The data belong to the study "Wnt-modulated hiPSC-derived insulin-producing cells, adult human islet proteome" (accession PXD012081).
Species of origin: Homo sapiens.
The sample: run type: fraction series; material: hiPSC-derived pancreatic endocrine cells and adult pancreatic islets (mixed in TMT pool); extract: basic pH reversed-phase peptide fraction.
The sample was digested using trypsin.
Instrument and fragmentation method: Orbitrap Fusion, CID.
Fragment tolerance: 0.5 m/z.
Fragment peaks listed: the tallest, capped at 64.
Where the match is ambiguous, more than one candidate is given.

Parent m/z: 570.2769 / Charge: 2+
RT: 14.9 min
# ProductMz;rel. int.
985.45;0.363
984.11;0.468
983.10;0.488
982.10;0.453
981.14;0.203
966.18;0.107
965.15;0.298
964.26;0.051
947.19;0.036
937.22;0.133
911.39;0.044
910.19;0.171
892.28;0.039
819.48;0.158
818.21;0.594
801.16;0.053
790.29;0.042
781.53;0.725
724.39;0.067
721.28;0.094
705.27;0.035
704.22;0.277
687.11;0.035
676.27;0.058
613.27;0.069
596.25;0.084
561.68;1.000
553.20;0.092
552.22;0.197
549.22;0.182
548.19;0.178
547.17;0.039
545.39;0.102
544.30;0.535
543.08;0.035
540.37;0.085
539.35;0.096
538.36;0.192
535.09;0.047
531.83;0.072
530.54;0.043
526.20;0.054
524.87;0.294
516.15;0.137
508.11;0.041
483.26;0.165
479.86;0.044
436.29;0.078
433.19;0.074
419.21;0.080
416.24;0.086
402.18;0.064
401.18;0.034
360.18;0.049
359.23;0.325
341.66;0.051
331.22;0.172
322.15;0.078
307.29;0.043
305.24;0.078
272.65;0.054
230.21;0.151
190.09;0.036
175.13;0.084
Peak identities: 175.13 y1 | 305.24 y2-NH3 | 322.15 y2 | 331.22 a1 | 359.23 b1 | 360.18 b1 isotope | 416.24 b2 | 419.21 y3-NH3 | 436.29 y3 | 516.15 a3 | 526.20 b3-H2O | 544.30 b3 | 545.39 b3 isotope | 561.68 p-H2O++ | 596.25 y4 | 676.27 a4 | 687.11 b4-NH3 | 704.22 b4 | 705.27 b4 isotope | 724.39 y5 | 781.53 y6 | 790.29 a5 | 801.16 b5-NH3 | 818.21 b5 | 965.15 b6 | 966.18 b6 isotope
Putative IDs: {"[TMT6plex]-EGQC[Carbamidomethyl]NFR": "very strong"}
Calculated monoisotopic mass: 1138.5392 Da
Cleavages seen: 6 of 6
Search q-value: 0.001
Source protein: Neural cell adhesion molecule L1 (L1CAM, P32004)
Observed mass: 1138.539 Da
Stretches of unproven order: none